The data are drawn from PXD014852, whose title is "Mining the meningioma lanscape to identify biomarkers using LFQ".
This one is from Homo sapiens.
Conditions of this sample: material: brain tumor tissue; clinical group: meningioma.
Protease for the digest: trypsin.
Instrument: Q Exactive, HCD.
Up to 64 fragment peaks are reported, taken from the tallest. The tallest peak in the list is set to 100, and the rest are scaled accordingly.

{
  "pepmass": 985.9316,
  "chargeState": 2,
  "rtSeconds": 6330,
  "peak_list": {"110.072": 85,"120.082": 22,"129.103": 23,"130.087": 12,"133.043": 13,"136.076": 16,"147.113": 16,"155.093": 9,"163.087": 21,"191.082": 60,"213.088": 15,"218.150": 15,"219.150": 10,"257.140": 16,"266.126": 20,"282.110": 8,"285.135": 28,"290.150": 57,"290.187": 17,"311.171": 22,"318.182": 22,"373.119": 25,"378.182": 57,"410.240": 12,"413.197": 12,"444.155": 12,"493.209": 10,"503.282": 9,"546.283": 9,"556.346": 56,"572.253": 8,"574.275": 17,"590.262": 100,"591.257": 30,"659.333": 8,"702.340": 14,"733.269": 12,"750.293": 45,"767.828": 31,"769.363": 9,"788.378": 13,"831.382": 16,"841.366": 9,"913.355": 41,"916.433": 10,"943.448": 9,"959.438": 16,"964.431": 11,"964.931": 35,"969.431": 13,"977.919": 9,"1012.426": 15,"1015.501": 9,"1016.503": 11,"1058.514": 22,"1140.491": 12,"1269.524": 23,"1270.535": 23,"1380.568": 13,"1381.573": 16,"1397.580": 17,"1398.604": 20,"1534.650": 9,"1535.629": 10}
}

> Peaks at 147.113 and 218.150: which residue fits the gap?
The step is 71.037; alanine (A) has residue mass 71.037 and matches it.

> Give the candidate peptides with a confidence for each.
{"[Carbamyl]-FVFHQEQVYC[Carbamidomethyl]PDC[Carbamidomethyl]AK": 0.90}

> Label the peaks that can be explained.
590.262 (y5), 110.072 (Imm-H), 191.082 (b1), 378.182 (y3), 290.150 (b2), 750.293 (y6), 913.355 (y7), 767.828 (y12++), 285.135 (internal FH), 373.119 (internal C[Carbamidomethyl]PD), 1270.535 (y10 isotope), 129.103 (y1-H2O), 1269.524 (y10), 1058.514 (b8), 120.082 (Imm-F), 163.087 (a1), 266.126 (internal HQ), 1397.580 (y11), 574.275 (b4), 257.140 (internal FH-CO), 959.438 (b7), 147.113 (y1), 1381.573 (y11-NH3 isotope), 831.382 (b6), 136.076 (Imm-Y), 1012.426 (y8), 218.150 (y2), 213.088 (internal PD), 702.340 (b5), 1380.568 (y11-NH3), 133.043 (Imm-C(cam)), 444.155 (internal PDC[Carbamidomethyl]A), 733.269 (y6-NH3), 130.087 (y1-NH3), 413.197 (internal FHQ), 1140.491 (y9), 493.209 (y4), 1534.650 (y12), 841.366 (y13++), 546.283 (a4), 572.253 (y5-H2O)

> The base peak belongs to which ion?
What appears at m/z 590.262 is y5, namely the last 5 residues (PDCAK), charge 1+.

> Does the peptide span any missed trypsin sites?
There are none.

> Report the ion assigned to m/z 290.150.
The peak at m/z 290.150 comes from b2, that is, the first 2 residues (FV), charge 1+.

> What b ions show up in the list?
b1, b2, b4, b5, b6, b7 and b8.